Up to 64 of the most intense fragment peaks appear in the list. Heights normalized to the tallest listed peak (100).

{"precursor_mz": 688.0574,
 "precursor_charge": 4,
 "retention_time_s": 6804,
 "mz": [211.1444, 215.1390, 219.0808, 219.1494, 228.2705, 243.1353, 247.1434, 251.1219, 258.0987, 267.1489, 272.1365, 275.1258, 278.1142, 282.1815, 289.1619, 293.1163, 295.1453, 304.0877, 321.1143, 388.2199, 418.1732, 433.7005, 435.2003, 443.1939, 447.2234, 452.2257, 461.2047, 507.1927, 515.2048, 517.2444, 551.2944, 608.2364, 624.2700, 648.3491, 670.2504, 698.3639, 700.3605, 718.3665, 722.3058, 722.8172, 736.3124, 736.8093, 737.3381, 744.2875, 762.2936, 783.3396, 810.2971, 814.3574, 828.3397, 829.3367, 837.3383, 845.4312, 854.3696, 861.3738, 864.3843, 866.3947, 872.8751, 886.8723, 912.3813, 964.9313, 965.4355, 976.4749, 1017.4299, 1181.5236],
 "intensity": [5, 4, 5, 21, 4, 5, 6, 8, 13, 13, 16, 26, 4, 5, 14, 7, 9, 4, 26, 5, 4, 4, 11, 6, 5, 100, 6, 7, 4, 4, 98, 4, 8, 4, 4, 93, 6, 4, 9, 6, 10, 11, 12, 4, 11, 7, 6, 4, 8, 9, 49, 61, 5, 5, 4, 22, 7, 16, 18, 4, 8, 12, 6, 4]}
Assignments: nothing assigned
Ranked matches: unknown
Precursor neutral mass: 2748.200 Da

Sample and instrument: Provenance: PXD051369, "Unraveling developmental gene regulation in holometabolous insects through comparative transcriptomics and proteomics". The analysed material came from Bombyx mori. Experimental condition: material: whole animal; time: egg, freshly laid (white); stage: egg. The sample was digested using trypsin. Mass spectrometer Orbitrap Exploris 480, fragmentation HCD.